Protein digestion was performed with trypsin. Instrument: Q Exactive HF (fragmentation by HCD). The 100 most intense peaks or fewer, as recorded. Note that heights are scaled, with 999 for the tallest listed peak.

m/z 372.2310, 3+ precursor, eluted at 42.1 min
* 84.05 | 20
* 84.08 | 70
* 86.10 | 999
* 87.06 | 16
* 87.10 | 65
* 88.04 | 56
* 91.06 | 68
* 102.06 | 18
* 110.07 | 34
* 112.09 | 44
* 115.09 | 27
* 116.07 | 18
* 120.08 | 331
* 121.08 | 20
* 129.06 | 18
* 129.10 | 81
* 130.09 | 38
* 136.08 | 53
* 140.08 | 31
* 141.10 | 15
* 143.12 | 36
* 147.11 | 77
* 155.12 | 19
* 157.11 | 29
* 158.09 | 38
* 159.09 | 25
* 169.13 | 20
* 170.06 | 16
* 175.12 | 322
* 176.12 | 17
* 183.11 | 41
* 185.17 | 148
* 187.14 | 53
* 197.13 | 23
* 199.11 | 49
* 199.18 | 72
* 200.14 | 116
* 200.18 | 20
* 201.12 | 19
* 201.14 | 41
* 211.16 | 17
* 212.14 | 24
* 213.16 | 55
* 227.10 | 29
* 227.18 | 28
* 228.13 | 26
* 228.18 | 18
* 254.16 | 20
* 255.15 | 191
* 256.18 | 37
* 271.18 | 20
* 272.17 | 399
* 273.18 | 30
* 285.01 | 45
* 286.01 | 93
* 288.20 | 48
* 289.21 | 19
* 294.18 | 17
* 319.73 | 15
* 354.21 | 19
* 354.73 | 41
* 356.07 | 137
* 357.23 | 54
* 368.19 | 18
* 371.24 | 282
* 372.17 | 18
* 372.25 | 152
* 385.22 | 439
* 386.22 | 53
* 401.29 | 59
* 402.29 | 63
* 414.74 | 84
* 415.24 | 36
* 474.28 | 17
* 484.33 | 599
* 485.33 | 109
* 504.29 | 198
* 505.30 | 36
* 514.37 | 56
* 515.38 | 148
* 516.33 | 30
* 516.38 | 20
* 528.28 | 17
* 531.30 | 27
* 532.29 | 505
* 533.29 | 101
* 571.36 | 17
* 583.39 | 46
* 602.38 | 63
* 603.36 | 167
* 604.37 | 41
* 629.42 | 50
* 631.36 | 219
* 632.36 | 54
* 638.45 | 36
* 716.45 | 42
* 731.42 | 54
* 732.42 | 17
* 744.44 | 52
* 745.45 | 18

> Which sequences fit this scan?
RVEFVIVPR
Chance of being right: 99%

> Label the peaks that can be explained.
175.12 y1+, 272.17 y2+, 484.33 y4+, 583.39 y5+, 256.18 b2+, 385.22 b3+, 532.29 b4+, 631.36 b5+, 744.44 b6+, 157.11 y1-H2O+, 158.09 y1-NH3+, 254.16 y2-H2O+, 255.15 y2-NH3+, 354.21 y3-NH3+, 368.19 b3-NH3+, 357.23 a3+, 504.29 a4+, 603.36 a5+, 716.45 a6+, 169.13 int(VP-CO), 185.17 int(VI-CO), 197.13 int(VP), 213.16 int(VI), 84.05 imm. E-H2O, 86.10 imm. L/I, 102.06 imm. E, 112.09 imm. R-NH3, 120.08 imm. F, 87.10 imm. L/I isotope, 121.08 imm. F isotope, 176.12 y1+ isotope, 273.18 y2+ isotope, 386.22 b3+ isotope, 485.33 y4+ isotope, 505.30 a4+ isotope, 533.29 b4+ isotope, 604.37 a5+ isotope, 632.36 b5+ isotope, 745.45 b6+ isotope

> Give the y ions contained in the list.
y1, y2, y4 and y5.